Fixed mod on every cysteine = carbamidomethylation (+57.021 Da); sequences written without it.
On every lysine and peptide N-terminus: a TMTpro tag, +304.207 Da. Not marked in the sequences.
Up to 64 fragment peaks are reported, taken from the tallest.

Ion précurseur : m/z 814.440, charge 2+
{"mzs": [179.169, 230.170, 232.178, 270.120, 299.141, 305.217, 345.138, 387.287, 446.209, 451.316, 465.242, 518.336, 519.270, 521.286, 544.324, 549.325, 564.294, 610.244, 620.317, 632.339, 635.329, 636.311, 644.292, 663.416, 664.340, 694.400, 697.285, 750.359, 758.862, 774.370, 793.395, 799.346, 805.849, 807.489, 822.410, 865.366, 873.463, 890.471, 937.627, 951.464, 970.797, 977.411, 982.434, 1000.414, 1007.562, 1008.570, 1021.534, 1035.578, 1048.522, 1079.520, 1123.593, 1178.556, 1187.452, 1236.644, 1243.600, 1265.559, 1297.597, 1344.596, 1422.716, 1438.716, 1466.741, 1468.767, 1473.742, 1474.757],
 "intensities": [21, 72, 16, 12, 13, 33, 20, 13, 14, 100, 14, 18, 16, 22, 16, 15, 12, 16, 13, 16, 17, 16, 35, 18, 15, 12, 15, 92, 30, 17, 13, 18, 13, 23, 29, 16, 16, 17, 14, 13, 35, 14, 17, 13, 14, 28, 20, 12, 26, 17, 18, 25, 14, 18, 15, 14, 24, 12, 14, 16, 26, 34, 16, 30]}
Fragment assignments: y1 451.32, y3 694.40, y4 807.49, y8 1236.64, b2 521.29, b3 635.33, b4 750.36, b7 1048.52
Call: SENDALNEK - high
Monoisotopic mass: 1626.8710 Da | Cleavages seen: 8 of 8 | Source protein: Microtubule-associated tumor suppressor 1 (MTUS1, Q9ULD2) | Protein positions: 1104-1112 | Organism: Homo sapiens

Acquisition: In terms of species, the sample is from Homo sapiens. Conditions of this sample: run type: fraction series; material: spinal cord tissue; extract: high-pH reversed-phase peptide fraction; fraction: 43. Enzyme used for proteolysis: trypsin. Fragmentation: HCD; instrument: Orbitrap Astral.